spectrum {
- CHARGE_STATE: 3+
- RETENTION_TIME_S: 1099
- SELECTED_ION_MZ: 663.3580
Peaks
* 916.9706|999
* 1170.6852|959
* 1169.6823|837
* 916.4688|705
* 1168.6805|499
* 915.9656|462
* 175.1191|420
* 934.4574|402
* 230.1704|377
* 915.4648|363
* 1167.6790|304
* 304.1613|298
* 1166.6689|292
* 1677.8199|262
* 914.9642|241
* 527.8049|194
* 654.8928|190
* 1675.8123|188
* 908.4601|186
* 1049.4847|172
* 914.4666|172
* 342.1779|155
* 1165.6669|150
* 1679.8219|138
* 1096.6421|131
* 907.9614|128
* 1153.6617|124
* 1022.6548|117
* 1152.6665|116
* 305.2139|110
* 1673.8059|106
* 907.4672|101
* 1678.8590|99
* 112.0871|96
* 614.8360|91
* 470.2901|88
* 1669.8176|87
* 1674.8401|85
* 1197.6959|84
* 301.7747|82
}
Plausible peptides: {"(tmtpro)-SK(tmtpro)DDSSVQSSPSR": "strong"}
Modified residues: a TMTpro tag on the N-terminus and a TMTpro tag on K2
Molecular formula: C69[13C]14H140N20[15N]4O31
Theoretical neutral mass: 1987.0467 Da
Precursor mass error: +2.7 ppm
Matched intensity: 20%
Bonds covered: 4 of 12
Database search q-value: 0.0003
Fragment ions: 112.0871 (Imm-R-17) | 175.1191 (y1) | 305.2139 (cleaved tag) | 342.1779 (y3-17) | 470.2901 (b3^2+) | 527.8049 (b4^2+) | 614.8360 (b6^2+) | 907.4672 (b12^2+) | 907.9614 (b12^2+ M+1) | 908.4601 (b12^2+ M+2) | 934.4574 (y9) | 1049.4847 (y10)

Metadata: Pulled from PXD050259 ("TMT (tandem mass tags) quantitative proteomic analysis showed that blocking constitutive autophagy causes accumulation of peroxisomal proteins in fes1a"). The analysed material came from Arabidopsis thaliana. Sample details: material: seedlings; medium: MS solid medium. The enzyme used for digestion was trypsin. Note that the data were acquired on Q Exactive HF with HCD fragmentation.